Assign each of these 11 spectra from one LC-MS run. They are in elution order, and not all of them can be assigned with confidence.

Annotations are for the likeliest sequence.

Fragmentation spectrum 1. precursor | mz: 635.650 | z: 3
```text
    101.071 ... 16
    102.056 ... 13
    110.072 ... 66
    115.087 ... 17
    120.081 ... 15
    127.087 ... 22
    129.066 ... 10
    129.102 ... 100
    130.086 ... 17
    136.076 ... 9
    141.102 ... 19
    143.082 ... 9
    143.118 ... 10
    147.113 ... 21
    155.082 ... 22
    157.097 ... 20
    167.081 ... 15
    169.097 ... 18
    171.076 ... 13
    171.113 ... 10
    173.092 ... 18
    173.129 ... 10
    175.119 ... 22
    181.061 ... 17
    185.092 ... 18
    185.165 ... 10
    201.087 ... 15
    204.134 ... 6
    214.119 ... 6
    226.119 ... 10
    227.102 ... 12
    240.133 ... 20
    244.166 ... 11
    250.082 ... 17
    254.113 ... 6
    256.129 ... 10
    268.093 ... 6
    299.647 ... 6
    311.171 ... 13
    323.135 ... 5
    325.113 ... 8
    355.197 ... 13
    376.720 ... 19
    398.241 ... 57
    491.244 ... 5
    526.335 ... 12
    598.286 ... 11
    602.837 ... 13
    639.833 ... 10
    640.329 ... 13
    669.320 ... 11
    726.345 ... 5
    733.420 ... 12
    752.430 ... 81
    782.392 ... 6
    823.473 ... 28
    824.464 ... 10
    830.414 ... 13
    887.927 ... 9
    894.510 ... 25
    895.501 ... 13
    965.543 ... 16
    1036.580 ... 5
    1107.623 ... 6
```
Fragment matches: 147.113 = y1 | 244.166 = y2 | 398.241 = y4 | 526.335 = y5 | 752.430 = y7 | 376.720 = y7++ | 823.473 = y8 | 894.510 = y9 | 965.543 = y10 | 1036.580 = y11 | 1107.623 = y12 | 602.837 = y13++ | 129.102 = y1-H2O | 130.086 = y1-NH3 | 181.061 = b2-H2O | 268.093 = b3-H2O | 325.113 = b4-H2O | 171.076 = a2 | 214.119 = int AAA | 240.133 = int PAA | 256.129 = int SPA | 311.171 = int PAAA | 355.197 = int PEK | 101.071 = immonium Q | 102.056 = immonium E
Sequences that fit:
1. (-17.03)-QSSGPSSSPAAAAAPEKPGPK, 99%
Modified residues: cyclisation to pyroglutamate on the N-terminus; Theoretical neutral mass: 1903.9276 Da; From protein: CAP-Gly domain-containing linker protein 2 (CLIP2, Q9UDT6); Order not shown by the fragments: Q1-S8, P15-E16, P18-G19

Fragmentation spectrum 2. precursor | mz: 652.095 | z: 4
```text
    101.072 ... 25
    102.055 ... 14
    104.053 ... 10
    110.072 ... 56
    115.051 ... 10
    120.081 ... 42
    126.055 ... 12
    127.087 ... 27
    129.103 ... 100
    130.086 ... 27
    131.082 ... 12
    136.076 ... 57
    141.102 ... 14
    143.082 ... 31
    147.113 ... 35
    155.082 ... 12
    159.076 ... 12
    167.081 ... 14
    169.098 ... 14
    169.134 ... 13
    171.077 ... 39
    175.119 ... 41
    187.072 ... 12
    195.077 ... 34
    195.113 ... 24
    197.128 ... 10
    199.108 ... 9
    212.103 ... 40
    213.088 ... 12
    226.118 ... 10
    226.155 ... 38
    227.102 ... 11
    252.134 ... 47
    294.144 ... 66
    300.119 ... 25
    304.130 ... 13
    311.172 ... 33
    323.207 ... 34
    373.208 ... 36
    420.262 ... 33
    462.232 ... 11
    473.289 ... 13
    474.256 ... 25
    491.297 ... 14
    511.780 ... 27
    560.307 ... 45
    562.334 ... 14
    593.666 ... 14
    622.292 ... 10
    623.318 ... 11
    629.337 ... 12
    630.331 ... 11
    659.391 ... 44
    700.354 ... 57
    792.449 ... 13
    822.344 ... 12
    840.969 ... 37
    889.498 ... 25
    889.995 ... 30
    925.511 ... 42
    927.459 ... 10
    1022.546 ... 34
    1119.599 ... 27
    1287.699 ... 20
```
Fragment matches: 147.113 = y1 | 373.208 = y3 | 474.256 = y4 | 700.354 = y6 | 925.511 = y8 | 1022.546 = y9 | 511.780 = y9++ | 1119.599 = y10 | 560.307 = y10++ | 1287.699 = y12 | 792.449 = y15++ | 840.969 = y16++ | 889.498 = y17++ | 212.103 = b2 | 311.172 = b3 | 129.103 = y1-H2O | 130.086 = y1-NH3 | 195.077 = b2-NH3 | 294.144 = b3-NH3 | 323.207 = int PPK | 420.262 = int PPPK | 491.297 = int PPPKA | 562.334 = int PPKAPA | 102.055 = immonium E | 889.995 = y17++ isotope
Sequences that fit:
1. NPVSAGGSSAPPPKAPAPPPKPETPEK, 99%
Modified residues: none; Theoretical neutral mass: 2604.3548 Da; From protein: Proline-rich protein 12 (PRR12, Q9ULL5); Order not shown by the fragments: N1-P2, S4-A10, P13-A15, P16-A17, P20-K21, P22-E23, P25-E26

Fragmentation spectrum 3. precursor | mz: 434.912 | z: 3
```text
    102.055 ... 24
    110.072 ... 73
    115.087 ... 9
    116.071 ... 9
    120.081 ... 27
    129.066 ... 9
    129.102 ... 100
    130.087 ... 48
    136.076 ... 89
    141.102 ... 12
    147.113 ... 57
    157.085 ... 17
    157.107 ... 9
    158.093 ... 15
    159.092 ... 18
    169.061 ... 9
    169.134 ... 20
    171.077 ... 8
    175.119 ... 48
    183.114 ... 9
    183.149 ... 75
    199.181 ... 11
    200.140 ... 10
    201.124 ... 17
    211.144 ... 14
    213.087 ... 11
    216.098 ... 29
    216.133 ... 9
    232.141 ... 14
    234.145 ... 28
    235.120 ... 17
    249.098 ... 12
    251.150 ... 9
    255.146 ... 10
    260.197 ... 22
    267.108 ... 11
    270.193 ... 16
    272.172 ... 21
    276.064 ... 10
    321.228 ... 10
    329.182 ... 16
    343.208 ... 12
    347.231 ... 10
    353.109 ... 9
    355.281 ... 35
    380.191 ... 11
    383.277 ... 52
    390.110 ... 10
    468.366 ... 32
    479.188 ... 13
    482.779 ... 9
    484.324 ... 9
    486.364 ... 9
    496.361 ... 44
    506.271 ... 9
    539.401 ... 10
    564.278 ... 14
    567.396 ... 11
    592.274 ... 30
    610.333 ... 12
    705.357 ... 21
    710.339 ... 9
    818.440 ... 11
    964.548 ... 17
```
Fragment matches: 147.113 = y1 | 234.145 = y2 | 347.231 = y3 | 270.193 = b2 | 383.277 = b3 | 496.361 = b4 | 567.396 = b5 | 129.102 = y1-H2O | 130.087 = y1-NH3 | 216.133 = y2-H2O | 355.281 = a3 | 468.366 = a4 | 539.401 = a5 | 390.110 = int NC(+57.02)D
Sequences that fit:
1. RLILANC(+57.02)DISK, 99%
Modified residues: carbamidomethylation on C7; Theoretical neutral mass: 1301.7126 Da; From protein: Pappalysin-1 (PAPPA, Q13219); Order not shown by the fragments: R1-L2, N6-D8

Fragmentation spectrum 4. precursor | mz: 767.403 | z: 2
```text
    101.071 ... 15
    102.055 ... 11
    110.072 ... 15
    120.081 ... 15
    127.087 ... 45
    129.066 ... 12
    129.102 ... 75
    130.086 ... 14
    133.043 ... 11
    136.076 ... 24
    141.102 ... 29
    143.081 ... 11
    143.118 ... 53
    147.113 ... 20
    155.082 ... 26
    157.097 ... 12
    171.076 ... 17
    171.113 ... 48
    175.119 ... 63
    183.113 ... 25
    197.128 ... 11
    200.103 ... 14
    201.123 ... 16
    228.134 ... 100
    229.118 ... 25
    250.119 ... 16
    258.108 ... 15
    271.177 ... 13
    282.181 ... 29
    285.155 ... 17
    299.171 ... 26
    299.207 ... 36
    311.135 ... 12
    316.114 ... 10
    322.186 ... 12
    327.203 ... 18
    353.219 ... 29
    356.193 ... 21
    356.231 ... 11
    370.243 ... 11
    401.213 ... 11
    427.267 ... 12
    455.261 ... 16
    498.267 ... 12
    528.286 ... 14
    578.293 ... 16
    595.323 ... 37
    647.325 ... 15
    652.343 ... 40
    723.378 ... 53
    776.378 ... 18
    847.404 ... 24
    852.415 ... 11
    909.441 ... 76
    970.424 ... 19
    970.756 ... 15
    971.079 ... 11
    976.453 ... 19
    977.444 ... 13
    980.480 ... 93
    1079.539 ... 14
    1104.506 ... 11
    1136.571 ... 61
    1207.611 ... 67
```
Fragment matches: 175.119 = y1 | 401.213 = y3 | 498.267 = y4 | 595.323 = y5 | 652.343 = y6 | 723.378 = y7 | 852.415 = y8 | 909.441 = y9 | 980.480 = y10 | 1079.539 = y11 | 1136.571 = y12 | 1207.611 = y13 | 171.113 = b2 | 228.134 = b3 | 327.203 = b4 | 455.261 = b6 | 578.293 = y5-NH3 | 143.118 = a2 | 299.207 = a4 | 427.267 = a6 | 101.071 = int AG-CO | 127.087 = int GP-CO | 129.066 = int AG | 129.102 = int VG-CO | 155.082 = int GP | 157.097 = int VG | 258.108 = int AGE | 285.155 = int GVAG | 299.171 = int AGVA | 102.055 = immonium E
Sequences that fit:
1. AVGVAGVAGEAGPPPER, 99%
Modified residues: none; Theoretical neutral mass: 1532.7947 Da; From protein: DENN domain-containing protein 2B (DENND2B, P78524); Order not shown by the fragments: A1-V2, P15-E16

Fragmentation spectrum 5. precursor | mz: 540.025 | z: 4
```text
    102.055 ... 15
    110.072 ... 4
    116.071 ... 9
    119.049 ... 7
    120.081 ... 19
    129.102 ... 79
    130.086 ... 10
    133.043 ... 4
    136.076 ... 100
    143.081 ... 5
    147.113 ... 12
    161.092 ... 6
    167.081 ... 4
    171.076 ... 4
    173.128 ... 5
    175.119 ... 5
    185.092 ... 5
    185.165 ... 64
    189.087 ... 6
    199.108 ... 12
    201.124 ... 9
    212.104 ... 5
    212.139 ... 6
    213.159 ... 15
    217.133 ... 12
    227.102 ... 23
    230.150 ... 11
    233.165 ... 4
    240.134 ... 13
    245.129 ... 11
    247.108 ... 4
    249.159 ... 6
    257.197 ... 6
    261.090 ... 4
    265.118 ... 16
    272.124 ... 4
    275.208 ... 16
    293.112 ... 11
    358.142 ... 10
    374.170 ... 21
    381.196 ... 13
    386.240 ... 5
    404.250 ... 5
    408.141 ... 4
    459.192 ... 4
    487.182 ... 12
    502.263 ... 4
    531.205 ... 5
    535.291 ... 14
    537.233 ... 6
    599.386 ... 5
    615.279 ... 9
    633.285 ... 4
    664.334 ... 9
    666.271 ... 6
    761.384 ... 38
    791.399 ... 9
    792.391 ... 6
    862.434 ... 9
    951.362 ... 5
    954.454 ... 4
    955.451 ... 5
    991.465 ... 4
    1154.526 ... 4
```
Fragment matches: 147.113 = y1 | 275.208 = y2 | 404.250 = y3 | 535.291 = y4 | 664.334 = y5 | 761.384 = y6 | 381.196 = y6++ | 862.434 = y7 | 991.465 = y8 | 1154.526 = y9 | 213.159 = b2 | 129.102 = y1-H2O | 130.086 = y1-NH3 | 257.197 = y2-H2O | 386.240 = y3-H2O | 633.285 = y10-H2O++ | 185.165 = a2 | 161.092 = int ST-CO | 171.076 = int ST-H2O | 173.128 = int LS-CO | 189.087 = int ST | 199.108 = int TP | 201.124 = int LS | 212.139 = int TK-H2O | 217.133 = int PF-CO | 227.102 = int PE | 230.150 = int TK | 245.129 = int PF | 261.090 = int EM | 265.118 = int EY-CO | 293.112 = int EY | 358.142 = int PEM | 374.170 = int PFE | 459.192 = int TPEM | 487.182 = int PEME | 502.263 = int KPFE | 537.233 = int PFEY | 615.279 = int PEMEK | 102.055 = immonium E | 120.081 = immonium F | 136.076 = immonium Y
Sequences that fit:
1. VLSTTKPFEYETPEMEKK, 99%
Modified residues: none; Theoretical neutral mass: 2156.0711 Da; From protein: Gamma-interferon-inducible protein 16 (IFI16, Q16666); Order not shown by the fragments: V1-L2, S3-E9

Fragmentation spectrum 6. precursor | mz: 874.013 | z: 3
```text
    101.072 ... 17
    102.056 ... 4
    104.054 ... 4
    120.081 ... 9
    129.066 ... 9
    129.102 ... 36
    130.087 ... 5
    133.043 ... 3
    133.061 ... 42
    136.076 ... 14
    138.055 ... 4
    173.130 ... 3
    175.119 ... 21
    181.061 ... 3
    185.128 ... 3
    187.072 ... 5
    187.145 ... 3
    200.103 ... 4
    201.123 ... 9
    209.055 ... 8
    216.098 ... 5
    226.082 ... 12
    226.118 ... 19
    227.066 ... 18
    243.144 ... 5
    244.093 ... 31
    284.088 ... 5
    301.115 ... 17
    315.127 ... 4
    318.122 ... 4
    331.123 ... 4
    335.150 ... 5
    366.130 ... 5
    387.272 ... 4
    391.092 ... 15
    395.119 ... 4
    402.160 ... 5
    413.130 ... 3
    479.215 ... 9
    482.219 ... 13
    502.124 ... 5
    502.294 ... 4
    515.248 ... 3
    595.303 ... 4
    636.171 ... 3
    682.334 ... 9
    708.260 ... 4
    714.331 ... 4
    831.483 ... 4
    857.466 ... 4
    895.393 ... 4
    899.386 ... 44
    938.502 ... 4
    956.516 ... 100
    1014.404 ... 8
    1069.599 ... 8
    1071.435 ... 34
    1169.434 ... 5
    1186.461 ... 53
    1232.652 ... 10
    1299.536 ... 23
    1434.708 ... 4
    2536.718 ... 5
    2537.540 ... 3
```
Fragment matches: 175.119 = y1 | 335.150 = y2 | 482.219 = y3 | 595.303 = y4 | 682.334 = y5 | 899.386 = y7 | 1071.435 = y9 | 1186.461 = y10 | 1299.536 = y11 | 714.331 = y12++ | 244.093 = b2 | 301.115 = b3 | 318.122 = y2-NH3 | 1169.434 = y10-NH3 | 226.082 = b2-H2O | 227.066 = b2-NH3 | 284.088 = b3-NH3 | 413.130 = b4-NH3 | 216.098 = a2 | 173.130 = int SL-CO | 187.072 = int GE | 201.123 = int SL | 243.144 = int NK | 315.127 = int QGE | 391.092 = int C(+57.02)DD | 101.072 = immonium Q | 102.056 = immonium E | 104.054 = immonium M | 120.081 = immonium F | 133.043 = immonium C(cam)
Sequences that fit:
1. DQGEQC(+57.02)DDMNKIN(+0.98)GDGC(+57.02)SLFC(+57.02)R, 99%
Modified residues: carbamidomethylation on C6, deamidation on N13, carbamidomethylation on C17 and carbamidomethylation on C21; Theoretical neutral mass: 2619.0094 Da; From protein: Pappalysin-1 (PAPPA, Q13219); Order not shown by the fragments: D1-Q2, E4-N10, G14-D15, G16-C17

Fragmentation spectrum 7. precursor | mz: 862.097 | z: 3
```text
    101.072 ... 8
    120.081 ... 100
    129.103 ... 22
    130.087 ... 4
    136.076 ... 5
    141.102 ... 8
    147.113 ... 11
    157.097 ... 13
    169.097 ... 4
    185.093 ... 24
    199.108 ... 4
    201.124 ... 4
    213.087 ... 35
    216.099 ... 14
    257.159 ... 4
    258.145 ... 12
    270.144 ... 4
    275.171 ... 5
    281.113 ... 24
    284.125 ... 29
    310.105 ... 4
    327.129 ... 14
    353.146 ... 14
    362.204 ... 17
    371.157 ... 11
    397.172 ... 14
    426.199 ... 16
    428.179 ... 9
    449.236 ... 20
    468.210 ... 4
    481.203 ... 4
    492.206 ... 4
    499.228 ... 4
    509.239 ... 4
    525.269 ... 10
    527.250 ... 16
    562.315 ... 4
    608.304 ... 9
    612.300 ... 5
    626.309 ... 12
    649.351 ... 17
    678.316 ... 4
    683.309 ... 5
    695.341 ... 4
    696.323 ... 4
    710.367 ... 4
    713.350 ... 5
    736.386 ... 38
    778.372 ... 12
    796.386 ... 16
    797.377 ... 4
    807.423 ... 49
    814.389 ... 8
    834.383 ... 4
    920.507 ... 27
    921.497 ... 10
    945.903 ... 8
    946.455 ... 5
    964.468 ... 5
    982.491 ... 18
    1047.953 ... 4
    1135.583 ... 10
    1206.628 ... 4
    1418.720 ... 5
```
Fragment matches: 147.113 = y1 | 275.171 = y2 | 362.204 = y3 | 449.236 = y4 | 562.315 = y5 | 649.351 = y6 | 736.386 = y7 | 807.423 = y8 | 920.507 = y9 | 1135.583 = y11 | 1206.628 = y12 | 1418.720 = y14 | 199.108 = b2 | 428.179 = b4 | 527.250 = b5 | 626.309 = b6 | 713.350 = b7 | 814.389 = b8 | 982.491 = b10 | 129.103 = y1-H2O | 130.087 = y1-NH3 | 258.145 = y2-NH3 | 509.239 = b5-H2O | 608.304 = b6-H2O | 695.341 = b7-H2O | 696.323 = b7-NH3 | 796.386 = b8-H2O | 797.377 = b8-NH3 | 964.468 = b10-H2O | 141.102 = int PA-CO | 157.097 = int PS-CO | 169.097 = int PA | 185.093 = int PS | 201.124 = int SL | 213.087 = int PD | 216.099 = int SQ | 270.144 = int TPA | 284.125 = int PDA | 327.129 = int PNN(+0.98) | 371.157 = int SPDA | 397.172 = int PSPD | 426.199 = int PNN(+0.98)V | 468.210 = int PSPDA | 525.269 = int PNN(+0.98)VV | 612.300 = int PNN(+0.98)VVS | 101.072 = immonium Q
Sequences that fit:
1. TPNN(+0.98)VVSTPAPSPDASQLASSLSSQK, 60%
2. TPN(+0.98)NVVSTPAPSPDASQLASSLSSQK, 40%
From protein: LIM domain only protein 7 (LMO7, Q8WWI1)

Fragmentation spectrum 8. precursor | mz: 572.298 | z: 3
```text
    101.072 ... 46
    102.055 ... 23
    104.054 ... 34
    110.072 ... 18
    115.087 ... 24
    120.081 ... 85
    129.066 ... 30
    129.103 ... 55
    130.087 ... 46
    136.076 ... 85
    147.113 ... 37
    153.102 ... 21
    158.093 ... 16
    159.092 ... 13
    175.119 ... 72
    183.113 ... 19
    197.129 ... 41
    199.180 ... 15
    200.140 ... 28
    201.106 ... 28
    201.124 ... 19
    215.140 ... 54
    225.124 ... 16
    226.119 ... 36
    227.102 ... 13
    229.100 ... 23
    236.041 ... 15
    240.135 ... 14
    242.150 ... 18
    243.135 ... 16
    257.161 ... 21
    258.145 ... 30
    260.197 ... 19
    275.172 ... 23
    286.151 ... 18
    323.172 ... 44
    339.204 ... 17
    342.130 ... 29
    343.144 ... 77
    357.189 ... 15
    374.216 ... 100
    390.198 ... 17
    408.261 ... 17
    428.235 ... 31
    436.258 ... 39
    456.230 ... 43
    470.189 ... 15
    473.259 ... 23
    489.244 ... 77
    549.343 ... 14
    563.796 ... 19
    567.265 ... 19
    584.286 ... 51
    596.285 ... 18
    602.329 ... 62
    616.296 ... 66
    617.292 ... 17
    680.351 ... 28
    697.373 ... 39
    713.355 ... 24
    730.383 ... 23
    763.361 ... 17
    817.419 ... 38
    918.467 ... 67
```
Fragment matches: 175.119 = y1 | 374.216 = y3 | 489.244 = y4 | 602.329 = y5 | 730.383 = y6 | 817.419 = y7 | 918.467 = y8 | 229.100 = b2 | 343.144 = b3 | 456.230 = b4 | 584.286 = b5 | 697.373 = b6 | 158.093 = y1-NH3 | 286.151 = y2-NH3 | 357.189 = y3-NH3 | 713.355 = y6-NH3 | 567.265 = b5-NH3 | 680.351 = b6-NH3 | 201.106 = a2 | 428.235 = a4 | 183.113 = int VT-H2O | 201.124 = int VT | 242.150 = int IQ | 101.072 = immonium Q | 104.054 = immonium M
Sequences that fit:
1. PMNIQLVTSQIDAQR selected as M+1, 85%
Modified residues: none; Theoretical neutral mass: 1712.8880 Da; From protein: THO complex subunit 4 (ALYREF, Q86V81); Order not shown by the fragments: P1-M2, A13-Q14

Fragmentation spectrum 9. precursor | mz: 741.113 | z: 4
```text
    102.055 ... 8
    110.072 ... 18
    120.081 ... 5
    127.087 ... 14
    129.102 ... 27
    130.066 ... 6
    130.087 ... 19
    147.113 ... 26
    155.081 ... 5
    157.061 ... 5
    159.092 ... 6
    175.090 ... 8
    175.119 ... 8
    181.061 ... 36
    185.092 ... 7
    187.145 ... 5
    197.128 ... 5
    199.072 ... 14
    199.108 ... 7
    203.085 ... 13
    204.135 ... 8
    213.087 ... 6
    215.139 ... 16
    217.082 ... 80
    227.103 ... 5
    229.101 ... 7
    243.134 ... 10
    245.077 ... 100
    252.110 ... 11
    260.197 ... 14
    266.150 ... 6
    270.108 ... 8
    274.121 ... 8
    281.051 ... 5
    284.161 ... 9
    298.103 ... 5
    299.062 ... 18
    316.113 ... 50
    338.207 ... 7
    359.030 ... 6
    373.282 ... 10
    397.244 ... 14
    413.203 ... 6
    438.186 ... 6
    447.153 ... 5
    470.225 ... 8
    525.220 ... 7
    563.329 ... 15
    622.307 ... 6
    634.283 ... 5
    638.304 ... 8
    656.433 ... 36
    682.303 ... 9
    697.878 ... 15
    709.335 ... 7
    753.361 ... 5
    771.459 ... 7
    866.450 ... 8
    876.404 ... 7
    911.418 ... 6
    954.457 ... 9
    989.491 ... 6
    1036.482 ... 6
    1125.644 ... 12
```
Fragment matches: 147.113 = y1 | 260.197 = y2 | 373.282 = y3 | 187.145 = y3++ | 656.433 = y6 | 771.459 = y7 | 1125.644 = y10 | 563.329 = y10++ | 697.878 = y13++ | 245.077 = b2 | 316.113 = b3 | 447.153 = b4 | 129.102 = y1-H2O | 130.087 = y1-NH3 | 298.103 = b3-H2O | 217.082 = a2 | 127.087 = int GP-CO | 155.081 = int GP | 175.090 = int AM-CO | 185.092 = int SP | 199.108 = int PE-CO | 203.085 = int AM | 213.087 = int PD | 227.103 = int PE | 252.110 = int GGH | 266.150 = int PSV-H2O | 270.108 = int DGP | 274.121 = int AMA | 284.161 = int PSV | 397.244 = int PSVL | 413.203 = int PSLD | 438.186 = int GGHW | 470.225 = int DPEK | 682.303 = int PDPEKD | 102.055 = immonium E | 110.072 = immonium H | 159.092 = immonium W
Sequences that fit:
1. DEAMAIGGHWSPSLDGPDPEKDPSVLIK, 90%
Modified residues: none; Theoretical neutral mass: 2960.4226 Da; From protein: Cell division cycle and apoptosis regulator protein 1 (CCAR1, Q8IX12); Order not shown by the fragments: D1-E2, A5-D15, G16-D18, P19-K21, P23-V25

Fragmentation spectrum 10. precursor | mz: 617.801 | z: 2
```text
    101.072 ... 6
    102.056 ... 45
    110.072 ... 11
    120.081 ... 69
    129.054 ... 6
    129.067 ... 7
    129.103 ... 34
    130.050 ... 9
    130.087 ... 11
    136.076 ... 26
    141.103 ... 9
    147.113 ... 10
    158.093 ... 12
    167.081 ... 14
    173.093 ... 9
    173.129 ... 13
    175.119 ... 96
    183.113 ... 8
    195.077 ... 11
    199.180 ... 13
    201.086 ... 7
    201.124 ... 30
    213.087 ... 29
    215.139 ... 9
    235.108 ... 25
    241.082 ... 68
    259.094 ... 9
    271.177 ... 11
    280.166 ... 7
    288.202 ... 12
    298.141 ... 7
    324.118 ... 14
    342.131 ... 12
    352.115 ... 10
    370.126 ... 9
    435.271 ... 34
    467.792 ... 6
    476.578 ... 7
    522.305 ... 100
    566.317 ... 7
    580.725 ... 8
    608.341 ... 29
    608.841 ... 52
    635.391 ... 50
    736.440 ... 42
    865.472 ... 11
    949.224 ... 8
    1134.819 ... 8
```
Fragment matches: 175.119 = y1 | 288.202 = y2 | 435.271 = y3 | 522.305 = y4 | 635.391 = y5 | 736.440 = y6 | 865.472 = y7 | 241.082 = b2 | 370.126 = b3 | 158.093 = y1-NH3 | 271.177 = y2-NH3 | 352.115 = b3-H2O | 213.087 = a2 | 342.131 = a3 | 173.129 = int LS-CO | 183.113 = int LS-H2O | 201.124 = int LS | 215.139 = int TL | 235.108 = int SF | 259.094 = int EE | 101.072 = immonium Q | 102.056 = immonium E | 120.081 = immonium F
Sequences that fit:
1. (-17.03)-QEEETLSFIR, 99%
Modified residues: cyclisation to pyroglutamate on the N-terminus; Theoretical neutral mass: 1233.5877 Da; From protein: Exocyst complex component 7 (EXOC7, Q9UPT5); Order not shown by the fragments: Q1-E2

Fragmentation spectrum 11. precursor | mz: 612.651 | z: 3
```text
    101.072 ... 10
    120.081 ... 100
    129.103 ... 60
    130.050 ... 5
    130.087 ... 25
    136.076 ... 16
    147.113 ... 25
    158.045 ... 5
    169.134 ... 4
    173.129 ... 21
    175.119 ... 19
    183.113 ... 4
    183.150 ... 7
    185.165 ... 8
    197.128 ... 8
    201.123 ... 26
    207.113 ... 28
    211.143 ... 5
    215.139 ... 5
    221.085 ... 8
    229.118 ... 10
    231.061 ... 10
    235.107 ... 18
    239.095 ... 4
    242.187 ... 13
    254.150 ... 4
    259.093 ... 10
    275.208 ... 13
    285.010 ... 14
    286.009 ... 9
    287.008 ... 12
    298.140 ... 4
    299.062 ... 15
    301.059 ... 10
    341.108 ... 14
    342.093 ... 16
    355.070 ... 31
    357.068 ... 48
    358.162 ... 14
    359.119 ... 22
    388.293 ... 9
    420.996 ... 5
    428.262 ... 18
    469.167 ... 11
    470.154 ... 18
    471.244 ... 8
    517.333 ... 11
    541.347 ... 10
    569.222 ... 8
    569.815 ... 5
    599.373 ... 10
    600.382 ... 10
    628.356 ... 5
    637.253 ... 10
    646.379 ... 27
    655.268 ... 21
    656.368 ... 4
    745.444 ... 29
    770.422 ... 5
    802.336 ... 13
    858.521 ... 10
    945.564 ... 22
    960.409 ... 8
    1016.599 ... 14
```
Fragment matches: 147.113 = y1 | 275.208 = y2 | 388.293 = y3 | 517.333 = y4 | 646.379 = y5 | 745.444 = y6 | 858.521 = y7 | 945.564 = y8 | 1016.599 = y9 | 359.119 = b3 | 129.103 = y1-H2O | 130.087 = y1-NH3 | 628.356 = y5-H2O | 341.108 = b3-H2O | 342.093 = b3-NH3 | 469.167 = b4-H2O | 470.154 = b4-NH3 | 569.222 = b5-NH3 | 655.268 = b6-H2O | 802.336 = b7-H2O | 960.409 = b9-H2O | 101.072 = a1 | 173.129 = int SL-CO | 183.113 = int SL-H2O | 201.123 = int SL | 207.113 = int SF-CO | 229.118 = int VE | 231.061 = int N(+0.98)D | 235.107 = int SF | 242.187 = int LK | 259.093 = int EE | 358.162 = int VEE | 471.244 = int LVEE | 120.081 = immonium F
Sequences that fit:
1. QN(+0.98)DQVSFASLVEELKK, 90%
2. Q(+0.98)NDQVSFASLVEELKK, 5%
Modified residues: deamidation on N2; Theoretical neutral mass: 1834.9313 Da; From protein: Kinectin (KTN1, Q86UP2); Order not shown by the fragments: Q1-D3, Q4-F7

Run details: Organism(s): Homo sapiens. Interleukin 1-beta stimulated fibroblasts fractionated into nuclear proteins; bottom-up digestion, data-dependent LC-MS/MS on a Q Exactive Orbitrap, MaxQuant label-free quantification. The sample: material: fibroblast cells; treatment: interleukin 1-beta; extract: nuclear protein fraction; method: data-dependent LC-MS/MS, Q Exactive, label-free. Proteins were digested with trypsin. Ion dissociation was performed by HCD.